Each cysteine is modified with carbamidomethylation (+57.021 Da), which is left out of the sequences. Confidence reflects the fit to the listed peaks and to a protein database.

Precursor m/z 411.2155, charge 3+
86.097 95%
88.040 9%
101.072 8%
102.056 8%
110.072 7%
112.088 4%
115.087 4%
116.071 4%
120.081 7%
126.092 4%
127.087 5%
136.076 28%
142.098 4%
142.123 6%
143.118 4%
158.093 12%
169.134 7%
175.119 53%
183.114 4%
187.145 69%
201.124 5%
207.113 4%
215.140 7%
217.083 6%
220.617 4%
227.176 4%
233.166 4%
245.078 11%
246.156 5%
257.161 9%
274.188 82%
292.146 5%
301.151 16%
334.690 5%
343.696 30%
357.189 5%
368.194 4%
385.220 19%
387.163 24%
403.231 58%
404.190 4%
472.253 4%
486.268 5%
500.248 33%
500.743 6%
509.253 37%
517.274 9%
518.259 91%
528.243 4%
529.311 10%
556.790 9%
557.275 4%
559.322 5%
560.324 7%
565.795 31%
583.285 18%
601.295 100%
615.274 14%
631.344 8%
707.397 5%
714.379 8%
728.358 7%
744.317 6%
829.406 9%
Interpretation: TIRDDLDEVR
Probability: 0.99
Modified residues: none; Formula: C50H86N16O20; Precursor mass error: +3.4 ppm; Share of listed intensity explained: 78%; Order not fixed by the main ion series: R3-D4
Identified fragments:
ion	m/z
b5	601.295
Imm-L/I	86.097
y4	518.259
y2	274.188
a2	187.145
y3	403.231
y1	175.119
y8++	509.253
y4-H2O	500.248
y9++	565.795
internal RDD	387.163
y3-H2O	385.220
b5-H2O	583.285
b5++	301.151
y1-NH3	158.093
internal DE	245.078
y9-H2O++	556.790
Imm-D	88.040
y2-NH3	257.161
b7	829.406
Imm-E	102.056
b6	714.379
y5	631.344
b2	215.140
y6-H2O	728.358
internal DE-CO	217.083
y8-NH3++	500.743
b4	486.268
b5-H2O++	292.146
Imm-R-NH3	112.088

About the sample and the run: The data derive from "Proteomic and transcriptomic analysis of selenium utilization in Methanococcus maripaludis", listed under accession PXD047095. Organism: Methanococcus maripaludis. Experimental condition: strain: JJ (DSM 2067); genome: CP026606; material: cells; medium: McSe medium. The proteins had been digested by trypsin. Instrument: Q Exactive (fragmentation by HCD).